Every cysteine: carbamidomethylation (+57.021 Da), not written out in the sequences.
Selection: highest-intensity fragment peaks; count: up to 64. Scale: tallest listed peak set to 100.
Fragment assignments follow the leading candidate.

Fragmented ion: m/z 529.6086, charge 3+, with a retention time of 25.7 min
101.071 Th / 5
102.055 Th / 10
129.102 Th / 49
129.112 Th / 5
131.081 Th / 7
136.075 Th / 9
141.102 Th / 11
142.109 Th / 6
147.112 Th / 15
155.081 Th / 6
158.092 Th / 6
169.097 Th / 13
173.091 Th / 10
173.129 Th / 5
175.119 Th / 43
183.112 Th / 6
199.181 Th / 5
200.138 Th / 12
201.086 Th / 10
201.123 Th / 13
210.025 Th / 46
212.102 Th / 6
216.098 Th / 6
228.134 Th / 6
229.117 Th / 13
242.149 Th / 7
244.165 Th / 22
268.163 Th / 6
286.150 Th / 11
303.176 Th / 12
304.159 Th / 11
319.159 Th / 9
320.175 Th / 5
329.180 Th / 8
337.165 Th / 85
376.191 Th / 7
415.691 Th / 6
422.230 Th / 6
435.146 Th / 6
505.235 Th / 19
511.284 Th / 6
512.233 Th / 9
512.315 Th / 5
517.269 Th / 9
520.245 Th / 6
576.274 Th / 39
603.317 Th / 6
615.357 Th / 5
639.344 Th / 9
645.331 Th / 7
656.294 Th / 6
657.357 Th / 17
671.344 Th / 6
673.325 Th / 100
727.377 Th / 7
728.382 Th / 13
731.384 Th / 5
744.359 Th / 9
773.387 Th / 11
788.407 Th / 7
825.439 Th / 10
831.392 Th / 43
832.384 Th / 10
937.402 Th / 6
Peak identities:
175.119  y1
376.191  y3
505.235  y4
576.274  y5
673.325  y6
337.165  y6 2+
744.359  y7
831.392  y8
200.138  b2
657.357  b6
329.180  b6 2+
422.230  b8 2+
158.092  y1-NH3
656.294  y6-NH3
183.112  b2-NH3
141.102  b3-H2O 2+
639.344  b6-H2O
320.175  b6-H2O 2+
825.439  b8-H2O
169.097  internal AP
173.091  internal AE-CO
173.129  internal TV-CO
201.086  internal AE
201.123  internal TV
229.117  internal VE
101.071  Q immonium
102.055  E immonium
129.112  R immonium
Best hit: AKVEQTVSAPAENSR (99%)
PTMs: none
Theoretical neutral mass: 1585.8060 Da
Bonds covered: 9 of 14
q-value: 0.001
Taxon: Marchantia polymorpha
Neutral mass: 1585.804 Da
Order not fixed by the main ion series: A1-K2, V3-T6, N13-S14

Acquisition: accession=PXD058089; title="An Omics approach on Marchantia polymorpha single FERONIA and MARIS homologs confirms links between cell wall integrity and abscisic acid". Sample: Marchantia polymorpha. The sample: run type: fraction series; material: thallus with rhizoids; pooled conditions: Tak-1, Tak-2, Mpfer-1, Mpmri-1; extract: strong cation exchange fractionation; fraction: SCX fraction 5. The protease used was trypsin. For these measurements the instrument was Q Exactive Plus and fragmentation was done by HCD.